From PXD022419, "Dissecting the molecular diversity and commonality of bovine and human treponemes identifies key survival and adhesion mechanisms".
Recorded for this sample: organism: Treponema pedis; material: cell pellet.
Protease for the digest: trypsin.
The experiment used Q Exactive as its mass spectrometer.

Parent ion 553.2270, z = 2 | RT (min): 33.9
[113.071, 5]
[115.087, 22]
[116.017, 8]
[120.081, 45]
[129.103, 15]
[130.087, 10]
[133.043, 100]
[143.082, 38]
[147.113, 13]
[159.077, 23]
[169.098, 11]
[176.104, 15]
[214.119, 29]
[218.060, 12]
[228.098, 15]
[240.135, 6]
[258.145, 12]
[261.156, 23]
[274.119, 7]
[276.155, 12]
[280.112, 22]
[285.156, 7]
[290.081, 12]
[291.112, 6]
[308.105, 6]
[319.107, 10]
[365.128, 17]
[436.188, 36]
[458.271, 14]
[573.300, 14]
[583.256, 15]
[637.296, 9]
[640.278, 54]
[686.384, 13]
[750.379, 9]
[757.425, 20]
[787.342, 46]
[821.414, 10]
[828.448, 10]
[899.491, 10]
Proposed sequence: TGC[+57.0215]FGFC[+57.0215]EK
ID confidence: firm
Modifications: carbamidomethylation on C3 and carbamidomethylation on C7; Bonds covered: 7 of 8; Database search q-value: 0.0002; Precursor neutral mass: 1104.439 Da; Order taken from the database: T1-G2
Fragment matches: 120.081 immonium F, 129.103 y1-H2O, 130.087 y1-NH3, 133.043 immonium C(cam), 147.113 y1, 159.077 b2, 258.145 y2-H2O, 276.155 y2, 291.112 a3, 319.107 b3, 365.128 internal-GC[+57.0215]F, 436.188 y3, 583.256 y4, 640.278 y5, 787.342 y6
Likely also present: AAAAALDM[+15.9949]LSR (2+), giving 143.082 b2, 214.119 b3, 285.156 b4, 637.296 y5, 750.379 y6, 821.414 y7